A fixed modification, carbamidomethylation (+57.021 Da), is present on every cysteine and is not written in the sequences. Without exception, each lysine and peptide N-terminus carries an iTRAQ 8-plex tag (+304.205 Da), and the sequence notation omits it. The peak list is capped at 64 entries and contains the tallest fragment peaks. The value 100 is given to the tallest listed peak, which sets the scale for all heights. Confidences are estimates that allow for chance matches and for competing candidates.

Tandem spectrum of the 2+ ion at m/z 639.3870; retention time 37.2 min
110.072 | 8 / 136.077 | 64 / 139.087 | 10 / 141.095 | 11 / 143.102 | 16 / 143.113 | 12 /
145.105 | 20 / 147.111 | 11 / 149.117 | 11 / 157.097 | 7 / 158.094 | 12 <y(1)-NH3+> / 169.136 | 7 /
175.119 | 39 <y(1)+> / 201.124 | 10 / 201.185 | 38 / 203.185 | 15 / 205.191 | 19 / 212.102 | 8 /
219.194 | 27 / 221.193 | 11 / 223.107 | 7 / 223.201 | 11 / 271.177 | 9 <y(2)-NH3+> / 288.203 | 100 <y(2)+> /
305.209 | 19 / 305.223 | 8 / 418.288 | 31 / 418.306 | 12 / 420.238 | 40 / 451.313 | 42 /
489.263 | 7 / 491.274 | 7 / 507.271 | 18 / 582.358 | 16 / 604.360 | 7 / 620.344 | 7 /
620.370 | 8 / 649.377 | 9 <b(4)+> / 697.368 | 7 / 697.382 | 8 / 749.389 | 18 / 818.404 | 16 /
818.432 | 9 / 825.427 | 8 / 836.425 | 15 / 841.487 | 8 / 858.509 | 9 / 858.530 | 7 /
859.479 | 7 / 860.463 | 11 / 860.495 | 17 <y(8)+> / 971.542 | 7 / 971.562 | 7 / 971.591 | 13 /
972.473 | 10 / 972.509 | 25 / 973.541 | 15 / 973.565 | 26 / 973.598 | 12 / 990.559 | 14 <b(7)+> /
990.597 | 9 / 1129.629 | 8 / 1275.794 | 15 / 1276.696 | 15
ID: ISGSILDLR
Match probability: 0.99
Modifications: only the fixed ones
Monoisotopic mass: 1276.7658 Da
Share of listed intensity explained: 19%
Bonds covered: 4 of 8
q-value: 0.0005
Source protein: VWFA domain-containing protein (CLCA4, A0ABI7YR12)
Observed mass: 1276.759 Da

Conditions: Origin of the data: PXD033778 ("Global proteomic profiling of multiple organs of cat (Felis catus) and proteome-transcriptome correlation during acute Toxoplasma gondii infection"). Source species: Felis catus. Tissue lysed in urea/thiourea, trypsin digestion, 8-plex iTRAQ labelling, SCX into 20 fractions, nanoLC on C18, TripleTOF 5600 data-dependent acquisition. The sample: time: 7 days post-infection. Protein cleavage by trypsin. For these measurements the instrument was TripleTOF 5600.